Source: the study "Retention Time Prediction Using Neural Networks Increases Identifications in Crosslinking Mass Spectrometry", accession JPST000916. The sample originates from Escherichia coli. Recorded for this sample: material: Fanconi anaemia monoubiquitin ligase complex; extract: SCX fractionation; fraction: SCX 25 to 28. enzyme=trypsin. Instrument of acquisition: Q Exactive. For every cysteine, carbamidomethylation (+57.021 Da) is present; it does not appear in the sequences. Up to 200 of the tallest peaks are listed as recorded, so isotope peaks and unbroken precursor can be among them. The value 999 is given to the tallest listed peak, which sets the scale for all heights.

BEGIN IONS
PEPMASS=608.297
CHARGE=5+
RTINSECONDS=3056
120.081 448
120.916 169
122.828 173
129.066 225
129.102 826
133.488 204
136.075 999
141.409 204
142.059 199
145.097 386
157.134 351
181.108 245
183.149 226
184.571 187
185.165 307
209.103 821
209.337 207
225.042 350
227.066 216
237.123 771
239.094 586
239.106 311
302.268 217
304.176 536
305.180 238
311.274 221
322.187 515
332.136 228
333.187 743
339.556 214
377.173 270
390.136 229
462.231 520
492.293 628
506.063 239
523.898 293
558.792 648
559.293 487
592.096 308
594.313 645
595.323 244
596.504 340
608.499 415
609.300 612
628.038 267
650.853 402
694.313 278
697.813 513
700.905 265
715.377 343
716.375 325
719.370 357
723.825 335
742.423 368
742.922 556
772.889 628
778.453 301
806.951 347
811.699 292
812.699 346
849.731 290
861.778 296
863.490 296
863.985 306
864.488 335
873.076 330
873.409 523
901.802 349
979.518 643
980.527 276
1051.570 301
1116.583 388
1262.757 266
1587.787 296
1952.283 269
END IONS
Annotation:
y3 333.187
y4 462.231
y6 719.370
y8 979.518
y9 1116.583
y9^2+ 558.792
y10^2+ 594.313
y11^2+ 650.853
y12^2+ 715.377
y13^2+ 772.889
y20^3+ 811.699
y22^3+ 873.076
b2 209.103
b3 322.187
b5 492.293
b12^2+ 697.813
b3-18 304.176
a2 181.108
Imm-F 120.081
b3-18 13C 305.180
y9^2+ 13C 559.293
y22^3+ 13C 873.409
y8 13C 980.527
Assignment: HAIVAITEHM(+15.99)CDVDELAHFIEKETGR [confident, 99%]
Mods: oxidation on M10; Intensity explained: 39%; Protein: ATP-dependent 6-phosphofructokinase isozyme 1 (pfkA, P0A797); Protein positions: 216-241; Observed mass: 3036.449 Da; Order not fixed by the main ion series: H1-A2, T7-D12, F19-I20, E21-K22, T24-R26